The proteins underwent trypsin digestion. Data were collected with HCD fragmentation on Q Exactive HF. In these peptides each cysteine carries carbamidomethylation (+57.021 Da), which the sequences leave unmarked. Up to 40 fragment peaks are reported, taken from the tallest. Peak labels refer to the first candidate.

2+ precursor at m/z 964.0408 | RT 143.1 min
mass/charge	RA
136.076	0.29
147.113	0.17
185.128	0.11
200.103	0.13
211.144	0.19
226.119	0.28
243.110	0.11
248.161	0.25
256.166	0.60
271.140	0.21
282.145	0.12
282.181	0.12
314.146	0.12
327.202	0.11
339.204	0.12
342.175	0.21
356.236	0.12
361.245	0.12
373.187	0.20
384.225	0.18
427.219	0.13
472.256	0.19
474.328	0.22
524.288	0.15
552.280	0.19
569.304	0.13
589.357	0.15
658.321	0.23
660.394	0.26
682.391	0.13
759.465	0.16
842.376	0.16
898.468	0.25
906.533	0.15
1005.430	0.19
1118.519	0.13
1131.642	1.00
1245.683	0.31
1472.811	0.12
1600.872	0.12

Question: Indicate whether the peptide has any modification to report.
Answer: None to report.

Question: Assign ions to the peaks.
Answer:
mz,ion
147.113,y1
248.161,y2
361.245,y3
474.328,y4
589.357,y5
660.394,y6
759.465,y7
906.533,y8
1131.642,y10
1245.683,y11
1472.811,y13
1600.872,y15
256.166,b3
327.202,b4
384.225,b5
569.304,b7
682.391,b8
552.280,b7-17
185.128,internal AL
200.103,internal AGA
226.119,internal PQ
243.110,internal GAN
314.146,internal AGAN
342.175,internal NLN
373.187,internal PQF
472.256,internal PQFV
658.321,internal PQFVAD

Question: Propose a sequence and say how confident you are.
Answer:
1. AALAGANLNPQFVADLLTK, near certain, 99%

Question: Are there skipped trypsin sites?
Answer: The peptide contains none.

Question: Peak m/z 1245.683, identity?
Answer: For m/z 1245.683, the assignment is y11: the last 11 residues (NPQFVADLLTK), charge 1+.

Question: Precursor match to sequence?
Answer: The calculated m/z equals 964.0360; accordingly, the error equals +5.0 ppm.